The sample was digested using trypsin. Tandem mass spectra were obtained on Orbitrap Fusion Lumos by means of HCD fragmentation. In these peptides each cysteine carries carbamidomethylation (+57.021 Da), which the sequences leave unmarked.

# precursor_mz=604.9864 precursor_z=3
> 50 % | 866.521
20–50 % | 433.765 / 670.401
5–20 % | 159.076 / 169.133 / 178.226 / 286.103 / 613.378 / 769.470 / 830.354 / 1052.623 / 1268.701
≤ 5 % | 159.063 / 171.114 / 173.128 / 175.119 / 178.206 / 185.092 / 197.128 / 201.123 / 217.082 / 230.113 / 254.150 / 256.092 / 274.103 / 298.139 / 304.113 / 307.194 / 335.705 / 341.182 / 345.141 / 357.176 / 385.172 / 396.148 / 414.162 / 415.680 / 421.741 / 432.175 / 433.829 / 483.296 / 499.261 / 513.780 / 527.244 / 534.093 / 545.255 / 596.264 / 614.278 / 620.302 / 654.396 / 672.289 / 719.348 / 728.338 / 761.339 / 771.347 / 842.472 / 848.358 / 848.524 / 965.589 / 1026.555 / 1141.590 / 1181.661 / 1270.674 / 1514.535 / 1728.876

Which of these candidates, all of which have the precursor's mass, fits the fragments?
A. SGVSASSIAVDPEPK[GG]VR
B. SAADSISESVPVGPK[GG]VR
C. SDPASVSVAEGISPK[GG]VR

B = SAADSISESVPVGPK[GG]VR. How many b and y ions does each candidate match? 3 for A, 20 for B and 3 for C.

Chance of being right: 99%
Marked peaks: y1 at 175.119; y4 at 613.378; y4^2 at 307.194; y5 at 670.401; y5^2 at 335.705; y6 at 769.470; y7 at 866.521; y7^2 at 433.765; y8 at 965.589; y8^2 at 483.296; y9 at 1052.623; y10 at 1181.661; y11 at 1268.701; b2 at 159.076; b3 at 230.113; b4 at 345.141; b5 at 432.175; b6 at 545.255; b8 at 761.339; b9 at 848.358; b5-H2O at 414.162; b6-H2O at 527.244; b7-H2O at 614.278; b9-H2O at 830.354; int(VP-CO) at 169.133; int(SI-CO) at 173.128; int(VP) at 197.128; int(SI) at 201.123; int(SE) at 217.082; int(PVG) at 254.150; int(ADS-H2O) at 256.092; int(ADS) at 274.103; int(SES-H2O) at 286.103; int(SES) at 304.113